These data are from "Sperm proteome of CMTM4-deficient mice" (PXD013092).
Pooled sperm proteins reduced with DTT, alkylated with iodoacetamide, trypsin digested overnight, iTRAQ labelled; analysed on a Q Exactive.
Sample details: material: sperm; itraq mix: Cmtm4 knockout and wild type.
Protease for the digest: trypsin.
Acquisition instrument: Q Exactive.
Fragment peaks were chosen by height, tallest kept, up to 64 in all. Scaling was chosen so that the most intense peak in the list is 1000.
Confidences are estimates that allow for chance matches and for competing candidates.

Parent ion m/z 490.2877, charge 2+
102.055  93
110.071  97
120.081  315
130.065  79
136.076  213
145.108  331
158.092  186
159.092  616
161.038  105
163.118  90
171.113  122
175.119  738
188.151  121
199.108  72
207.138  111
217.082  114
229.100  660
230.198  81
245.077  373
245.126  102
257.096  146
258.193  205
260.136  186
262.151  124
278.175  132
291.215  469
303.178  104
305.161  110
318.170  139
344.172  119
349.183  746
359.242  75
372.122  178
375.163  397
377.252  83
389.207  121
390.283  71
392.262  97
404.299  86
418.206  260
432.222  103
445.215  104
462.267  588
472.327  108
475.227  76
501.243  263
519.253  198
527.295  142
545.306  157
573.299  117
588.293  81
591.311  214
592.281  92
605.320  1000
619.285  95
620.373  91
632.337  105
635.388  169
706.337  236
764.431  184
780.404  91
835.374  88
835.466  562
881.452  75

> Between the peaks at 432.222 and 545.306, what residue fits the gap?
The spacing comes out at 113.084. That corresponds to leucine or isoleucine (L/I), residue mass 113.084.

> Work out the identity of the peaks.
| m/z | ion |
|---|---|
| 175.119 | y1 +R |
| 635.388 | y5 |
| 764.431 | y6 +E |
| 432.222 | b3 +(+144.10)-AES |
| 545.306 | b4 +L |
| 158.092 | y1-NH3 |
| 305.161 | y2-NH3 |
| 527.295 | b4-H2O |
| 188.151 | a1 |
| 102.055 | immonium E |
| 120.081 | immonium F |
| 145.108 | intact tag |

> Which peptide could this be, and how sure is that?
(+144.10)-AESLIFR
Estimated confidence: secure